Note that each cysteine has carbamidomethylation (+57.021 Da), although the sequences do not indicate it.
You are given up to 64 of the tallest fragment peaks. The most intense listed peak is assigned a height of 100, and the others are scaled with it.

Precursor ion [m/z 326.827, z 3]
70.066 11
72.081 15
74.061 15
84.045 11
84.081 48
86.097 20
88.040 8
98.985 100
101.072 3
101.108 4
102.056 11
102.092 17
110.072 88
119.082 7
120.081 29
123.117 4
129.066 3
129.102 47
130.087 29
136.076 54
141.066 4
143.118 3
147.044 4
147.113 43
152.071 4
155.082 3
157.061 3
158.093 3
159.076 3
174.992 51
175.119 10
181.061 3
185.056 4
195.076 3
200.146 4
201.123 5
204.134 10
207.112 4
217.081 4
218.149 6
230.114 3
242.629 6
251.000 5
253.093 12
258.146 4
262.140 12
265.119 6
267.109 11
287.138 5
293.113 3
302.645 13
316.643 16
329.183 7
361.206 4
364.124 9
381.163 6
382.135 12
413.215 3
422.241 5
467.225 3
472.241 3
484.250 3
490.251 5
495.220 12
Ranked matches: {"HDELHEAK": "very strong"}
Modifications: none
Formula: C41H63N13O15
Explained intensity: 48%
Bonds covered: 6 of 7
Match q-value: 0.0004
Protein: Paramyosin (unc-15, P10567)
Protein positions: 433-440
Order not shown by the fragments: H1-D2
Fragment ions:
70.066 11 n/a
72.081 15 n/a
74.061 15 y1 2+
84.045 11 Imm-E-H2O
84.081 48 Imm-K-NH3
86.097 20 Imm-L/I
88.040 8 Imm-D
98.985 100 n/a
101.072 3 n/a
101.108 4 Imm-K
102.056 11 Imm-E
102.092 17 n/a
110.072 88 Imm-H
119.082 7 n/a
120.081 29 n/a
123.117 4 n/a
129.066 3 n/a
129.102 47 y1-H2O
130.087 29 y1-NH3
136.076 54 n/a
141.066 4 n/a
143.118 3 n/a
147.044 4 n/a
147.113 43 y1
152.071 4 n/a
155.082 3 n/a
157.061 3 n/a
158.093 3 n/a
159.076 3 n/a
174.992 51 n/a
175.119 10 n/a
181.061 3 n/a
185.056 4 n/a
195.076 3 n/a
200.146 4 n/a
201.123 5 y2-NH3
204.134 10 n/a
207.112 4 n/a
217.081 4 n/a
218.149 6 y2
230.114 3 n/a
242.629 6 y4 2+
251.000 5 n/a
253.093 12 b2
258.146 4 n/a
262.140 12 n/a
265.119 6 n/a
267.109 11 n/a
287.138 5 n/a
293.113 3 n/a
302.645 13 n/a
316.643 16 b5 2+
329.183 7 y3-H2O
361.206 4 n/a
364.124 9 b3-H2O
381.163 6 b6 2+
382.135 12 b3
413.215 3 n/a
422.241 5 n/a
467.225 3 y4-NH3
472.241 3 n/a
484.250 3 y4
490.251 5 n/a
495.220 12 b4

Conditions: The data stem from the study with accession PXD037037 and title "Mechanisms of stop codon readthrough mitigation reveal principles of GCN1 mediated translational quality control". Organisms in this study: Caenorhabditis elegans and Homo sapiens. For digestion, trypsin was used. The instrument in this experiment was Q Exactive HF; ions were fragmented by HCD.